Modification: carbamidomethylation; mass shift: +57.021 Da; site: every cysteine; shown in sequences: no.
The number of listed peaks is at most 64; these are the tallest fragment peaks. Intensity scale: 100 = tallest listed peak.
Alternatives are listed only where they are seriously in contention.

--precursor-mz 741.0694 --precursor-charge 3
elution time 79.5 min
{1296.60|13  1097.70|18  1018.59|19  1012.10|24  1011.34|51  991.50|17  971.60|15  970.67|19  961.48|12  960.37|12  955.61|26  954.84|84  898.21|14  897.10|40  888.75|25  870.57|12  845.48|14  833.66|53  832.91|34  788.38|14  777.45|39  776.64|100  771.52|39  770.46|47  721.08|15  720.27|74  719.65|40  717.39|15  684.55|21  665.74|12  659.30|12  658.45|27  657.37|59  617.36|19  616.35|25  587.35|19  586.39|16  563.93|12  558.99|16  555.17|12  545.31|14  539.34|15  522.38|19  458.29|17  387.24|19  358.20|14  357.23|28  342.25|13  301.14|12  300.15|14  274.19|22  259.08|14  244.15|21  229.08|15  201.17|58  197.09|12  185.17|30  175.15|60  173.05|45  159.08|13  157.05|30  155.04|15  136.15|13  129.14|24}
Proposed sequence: AELDQLIANRPVIAAEINDR
Posterior probability: 0.99
Lower-ranked matches: none found
Mods: none | Calculated mass: 2220.1862 Da | Precursor mass error: +0.1 ppm | Intensity explained: 41% | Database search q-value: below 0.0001 | From protein: Transcription elongation factor GreA (greA, A0R2X1) | Protein positions: 19-38 | Precursor neutral mass: 2220.186 Da
Matched peaks:
m/z 157.05: y(1)-H2O
m/z 173.05: a(2)
m/z 175.15: y(1)
m/z 201.17: b(2)
m/z 387.24: y(3)-NH3
m/z 539.34: b(5)-H2O
m/z 684.55: y(12)++
m/z 717.39: y(6) or b(13)++
m/z 720.27: y(13)++
m/z 776.64: y(14)++
m/z 788.38: y(7)
m/z 832.91: y(15)++
m/z 897.10: y(16)++
m/z 954.84: y(17)++
m/z 1011.34: y(18)++
m/z 1097.70: y(10)

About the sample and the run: Sample origin: Mycolicibacterium smegmatis. Experimental condition: material: whole cells; medium: Middlebrook 7H9; time: mid-exponential phase (OD600 0.8); genotype: nagA deletion mutant. Protease used: trypsin. Instrument of acquisition: Orbitrap Fusion. Fragment masses are of low resolution, good to about 0.5 m/z.